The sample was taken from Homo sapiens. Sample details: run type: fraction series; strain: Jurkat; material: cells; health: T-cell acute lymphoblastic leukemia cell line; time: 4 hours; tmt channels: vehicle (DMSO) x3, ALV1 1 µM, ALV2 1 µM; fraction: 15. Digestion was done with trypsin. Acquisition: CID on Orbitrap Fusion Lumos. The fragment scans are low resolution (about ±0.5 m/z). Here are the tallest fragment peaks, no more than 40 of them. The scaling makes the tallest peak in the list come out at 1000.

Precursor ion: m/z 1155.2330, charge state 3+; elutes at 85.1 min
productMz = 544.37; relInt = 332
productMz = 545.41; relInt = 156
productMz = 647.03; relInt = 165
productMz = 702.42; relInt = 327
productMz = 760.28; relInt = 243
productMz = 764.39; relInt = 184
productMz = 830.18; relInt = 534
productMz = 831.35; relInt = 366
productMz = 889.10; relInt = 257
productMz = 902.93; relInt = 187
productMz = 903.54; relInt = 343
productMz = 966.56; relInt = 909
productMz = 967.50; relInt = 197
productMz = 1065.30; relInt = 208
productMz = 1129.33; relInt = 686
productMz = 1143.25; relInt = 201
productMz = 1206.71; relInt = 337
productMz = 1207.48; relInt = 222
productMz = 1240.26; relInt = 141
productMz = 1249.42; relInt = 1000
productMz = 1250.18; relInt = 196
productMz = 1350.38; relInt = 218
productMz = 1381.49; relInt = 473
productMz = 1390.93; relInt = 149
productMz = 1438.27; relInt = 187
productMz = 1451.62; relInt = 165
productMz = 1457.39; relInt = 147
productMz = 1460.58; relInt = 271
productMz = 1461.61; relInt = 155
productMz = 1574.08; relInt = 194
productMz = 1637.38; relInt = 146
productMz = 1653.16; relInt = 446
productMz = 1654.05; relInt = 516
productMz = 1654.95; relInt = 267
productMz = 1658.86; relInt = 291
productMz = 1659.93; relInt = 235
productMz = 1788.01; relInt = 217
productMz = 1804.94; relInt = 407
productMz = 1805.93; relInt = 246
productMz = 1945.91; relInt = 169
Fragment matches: 544.37 = y3 | 702.42 = y5 | 1206.71 = y10 | 1658.86 = y14 | 830.18 = y14(2+) | 1249.42 = y23(2+) | 1350.38 = y25(2+) | 1574.08 = y29(2+) | 764.39 = b5 | 966.56 = b7 | 647.03 = b10(2+) | 760.28 = b12(2+) | 1804.94 = b16 | 902.93 = b16(2+) | 1129.33 = b20(2+) | 1381.49 = b25(2+) | 1460.58 = b27(2+) | 1240.26 = y23-18(2+) | 1390.93 = y26-18(2+) | 1451.62 = b27-18(2+) or b27-17(2+) | 545.41 = y3+i | 967.50 = b7+i | 1659.93 = y14+i | 1805.93 = b16+i
Best candidate: [TMT6plex]-SSFNVSDVARPEAAGSPPEEGGC[Carbamidomethyl]TEGTPAK[TMT6plex] with an M+1 precursor
Estimated probability: 25%
Close rivals: [TMT6plex]-SSFN[Deamidated]VSDVARPEAAGSPPEEGGC[Carbamidomethyl]TEGTPAK[TMT6plex] [10%]